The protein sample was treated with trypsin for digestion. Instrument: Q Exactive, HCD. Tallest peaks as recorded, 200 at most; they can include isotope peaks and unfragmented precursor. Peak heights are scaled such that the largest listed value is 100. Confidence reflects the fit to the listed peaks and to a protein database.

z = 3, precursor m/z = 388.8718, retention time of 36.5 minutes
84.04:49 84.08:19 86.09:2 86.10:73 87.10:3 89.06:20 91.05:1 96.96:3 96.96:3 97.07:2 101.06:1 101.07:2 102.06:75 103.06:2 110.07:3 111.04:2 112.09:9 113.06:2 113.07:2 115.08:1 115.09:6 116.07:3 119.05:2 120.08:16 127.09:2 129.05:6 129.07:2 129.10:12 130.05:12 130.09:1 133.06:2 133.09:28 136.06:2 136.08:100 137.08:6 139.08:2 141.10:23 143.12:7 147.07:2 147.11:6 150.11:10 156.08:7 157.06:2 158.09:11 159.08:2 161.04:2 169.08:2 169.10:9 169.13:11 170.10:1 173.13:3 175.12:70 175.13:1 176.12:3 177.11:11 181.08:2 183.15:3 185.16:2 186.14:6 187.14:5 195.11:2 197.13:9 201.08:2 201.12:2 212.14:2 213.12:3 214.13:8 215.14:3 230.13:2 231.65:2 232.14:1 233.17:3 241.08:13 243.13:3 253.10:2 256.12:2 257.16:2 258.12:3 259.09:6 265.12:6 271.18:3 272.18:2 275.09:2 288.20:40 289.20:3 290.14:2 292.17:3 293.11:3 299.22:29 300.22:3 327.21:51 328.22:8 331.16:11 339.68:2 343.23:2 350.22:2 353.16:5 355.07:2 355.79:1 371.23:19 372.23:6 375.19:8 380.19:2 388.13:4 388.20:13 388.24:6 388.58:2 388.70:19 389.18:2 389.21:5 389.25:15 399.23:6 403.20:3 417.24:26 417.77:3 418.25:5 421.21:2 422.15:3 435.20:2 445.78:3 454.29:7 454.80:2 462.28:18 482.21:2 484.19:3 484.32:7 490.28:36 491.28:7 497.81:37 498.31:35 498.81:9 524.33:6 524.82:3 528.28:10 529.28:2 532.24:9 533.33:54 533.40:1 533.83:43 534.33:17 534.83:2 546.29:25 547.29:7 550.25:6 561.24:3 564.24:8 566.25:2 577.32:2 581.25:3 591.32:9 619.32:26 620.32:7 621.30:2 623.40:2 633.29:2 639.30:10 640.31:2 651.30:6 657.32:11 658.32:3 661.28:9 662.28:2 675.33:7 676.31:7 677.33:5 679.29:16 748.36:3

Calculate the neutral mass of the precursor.
From (m/z − 1.00728) × 3 we get 1163.594 Da.

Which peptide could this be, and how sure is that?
{"[+57.0215]-RLYEEEIR": "fairly confident, 85%"}

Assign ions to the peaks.
mz,ion
84.04,immonium E-18
86.10,immonium L/I
87.10,immonium L/I M+1
102.06,immonium E
103.06,immonium E M+1
112.09,immonium R-17
136.08,immonium Y
137.08,immonium Y M+1
158.09,y(1)-17
175.12,y(1)
176.12,y(1) M+1
186.14,a(1)
214.13,b(1)
215.14,internal EI-28
241.08,internal EE-18
243.13,internal EI
259.09,internal EE
265.12,internal YE-28
271.18,y(2)-17
288.20,y(2)
289.20,y(2) M+1
293.11,internal YE
299.22,a(2)
300.22,a(2) M+1
327.21,b(2)
328.22,b(2) M+1
388.13,internal EEE
399.23,y(3)-18
417.24,y(3)
418.25,y(3) M+1
422.15,internal YEE
462.28,a(3)
490.28,b(3)
491.28,b(3) M+1
528.28,y(4)-18
529.28,y(4)-18 M+1
546.29,y(4)
547.29,y(4) M+1
591.32,a(4)
619.32,b(4)
620.32,b(4) M+1
657.32,y(5)-18
658.32,y(5)-18 M+1
675.33,y(5)
748.36,b(5)

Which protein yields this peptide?
Keratin, type II cuticular Hb3 (KRT83, P78385), residues 246 to 253 (not unique: other genes encoding it, 3).

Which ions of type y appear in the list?
y1, y2, y3, y4 and y5.

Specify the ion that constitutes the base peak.
The ion observed at m/z 136.08 is immonium Y. It represents the immonium ion of tyrosine.